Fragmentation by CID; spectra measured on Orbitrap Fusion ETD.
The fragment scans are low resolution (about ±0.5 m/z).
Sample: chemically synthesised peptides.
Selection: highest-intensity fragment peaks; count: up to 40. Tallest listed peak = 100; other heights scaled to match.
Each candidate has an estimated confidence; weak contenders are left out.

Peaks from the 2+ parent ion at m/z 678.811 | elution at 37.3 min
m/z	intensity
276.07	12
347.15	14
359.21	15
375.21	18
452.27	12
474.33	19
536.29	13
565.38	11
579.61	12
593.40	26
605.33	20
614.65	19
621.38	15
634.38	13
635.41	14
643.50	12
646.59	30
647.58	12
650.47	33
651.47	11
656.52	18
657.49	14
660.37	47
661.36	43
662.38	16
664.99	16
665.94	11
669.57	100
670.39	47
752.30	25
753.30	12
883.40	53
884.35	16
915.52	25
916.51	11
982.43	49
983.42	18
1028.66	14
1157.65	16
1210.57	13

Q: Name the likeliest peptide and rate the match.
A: {"AGFVVMSEEMEK": "high, 99%"}

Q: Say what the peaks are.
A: 276.07 -> y2+ or b3+, 347.15 -> a4+, 375.21 -> b4+, 474.33 -> b5+, 536.29 -> y4+, 605.33 -> b6+, 643.50 -> y11++, 669.57 -> parent-H2O++, 752.30 -> y6+, 753.30 -> y6+ M+1, 883.40 -> y7+, 884.35 -> y7+ M+1, 982.43 -> y8+, 983.42 -> y8+ M+1, 1210.57 -> b11+ or y10-H2O+

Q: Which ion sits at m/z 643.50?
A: At m/z 643.50 the ion is y11++, which denotes the last 11 residues (GFVVMSEEMEK), charge 2+.

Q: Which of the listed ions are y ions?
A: y4, y6, y7, y8 and y11.